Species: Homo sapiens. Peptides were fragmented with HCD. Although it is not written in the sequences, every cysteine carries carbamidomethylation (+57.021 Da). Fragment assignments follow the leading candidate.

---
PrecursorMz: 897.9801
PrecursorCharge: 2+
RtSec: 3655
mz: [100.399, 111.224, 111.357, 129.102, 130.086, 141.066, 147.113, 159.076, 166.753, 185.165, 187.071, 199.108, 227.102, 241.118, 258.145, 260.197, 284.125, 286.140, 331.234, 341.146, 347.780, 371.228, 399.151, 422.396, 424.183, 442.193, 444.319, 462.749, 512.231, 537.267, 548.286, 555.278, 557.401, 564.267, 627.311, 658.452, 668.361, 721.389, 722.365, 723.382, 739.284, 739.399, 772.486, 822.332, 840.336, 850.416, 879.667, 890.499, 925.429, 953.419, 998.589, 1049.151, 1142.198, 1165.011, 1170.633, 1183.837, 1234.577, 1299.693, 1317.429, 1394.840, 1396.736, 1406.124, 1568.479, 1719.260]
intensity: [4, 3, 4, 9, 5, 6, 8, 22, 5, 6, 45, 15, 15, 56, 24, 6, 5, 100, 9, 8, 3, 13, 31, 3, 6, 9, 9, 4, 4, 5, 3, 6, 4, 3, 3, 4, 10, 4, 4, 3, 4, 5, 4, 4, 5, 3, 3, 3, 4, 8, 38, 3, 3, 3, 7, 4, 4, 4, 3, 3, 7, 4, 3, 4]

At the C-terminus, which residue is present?
The residue is lysine (K).

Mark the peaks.
y1 at 147.11, y2 at 260.20, y3 at 331.23, y4 at 444.32, y5 at 557.40, y6 at 658.45, y9 at 998.59, y11 at 1170.63, y13 at 1396.74, b2 at 187.07, b3 at 286.14, y1-H2O at 129.10, y1-NH3 at 130.09, a2 at 159.08, a3 at 258.15, PE-CO internal at 199.11, PE internal at 227.10, PEG internal at 284.13, PEN internal at 341.15, PEGD internal at 399.15, PENT internal at 442.19, PENTL internal at 555.28, PENTLL internal at 668.36

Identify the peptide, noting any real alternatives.
N(+0.98)AVIPEGDPENTLLALK (near certain, 99%)